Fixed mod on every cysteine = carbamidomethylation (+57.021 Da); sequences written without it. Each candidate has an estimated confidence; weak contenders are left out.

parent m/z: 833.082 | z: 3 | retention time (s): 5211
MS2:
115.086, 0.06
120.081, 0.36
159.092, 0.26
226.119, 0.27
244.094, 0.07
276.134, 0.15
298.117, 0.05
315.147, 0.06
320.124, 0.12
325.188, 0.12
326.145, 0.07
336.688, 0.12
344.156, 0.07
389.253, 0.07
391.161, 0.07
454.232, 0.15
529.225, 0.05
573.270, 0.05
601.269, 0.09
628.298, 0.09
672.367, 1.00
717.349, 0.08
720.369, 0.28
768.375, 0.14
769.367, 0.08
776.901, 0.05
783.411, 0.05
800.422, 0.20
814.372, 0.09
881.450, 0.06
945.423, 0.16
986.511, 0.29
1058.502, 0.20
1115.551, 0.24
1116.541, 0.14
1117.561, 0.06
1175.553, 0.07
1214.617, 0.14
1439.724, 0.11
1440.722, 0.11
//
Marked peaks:
389.253	y3 +TLR
672.367	y6 +PGE
336.688	y6++
800.422	y7 +Q
986.511	y8 +W
1115.551	y9 +E
1214.617	y10 +V
1439.724	y12 +PQ
720.369	y12++
776.901	y13++ +L
529.225	b5
628.298	b6 +V
814.372	b7 +W
945.423	b8 +M
1058.502	b9 +L
783.411	y7-NH3
226.119	internal-PQ
244.094	internal-DQ
315.147	internal-WQ
325.188	internal-PQV
454.232	internal-PQVE
159.092	immonium W
1440.722	y12 isotope
Best match: LGDQDVWMLPQVEWQPGETLR (99%)
Mods: none
Elemental formula: C112H169N29O34S
Theoretical neutral mass: 2496.2107 Da
Explained intensity: 71%
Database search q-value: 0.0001
From protein: Large ribosomal subunit protein mL46 (Mrpl46, Q9EQI8)
Location: 163-183
Organism: Mus musculus
Order not fixed by the main ion series: L1-D5, P10-Q11, P16-E18, T19-R21

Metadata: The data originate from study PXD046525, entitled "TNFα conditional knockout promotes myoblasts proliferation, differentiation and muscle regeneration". The sample under study is from Mus musculus. Recorded for this sample: material: primary myoblasts; genotype: floxed control (Tnf flox); time: 2 days differentiation; extract: cytoplasmic protein fraction. Digestion enzyme: trypsin. Mass spectrometer Orbitrap Exploris 480, fragmentation HCD.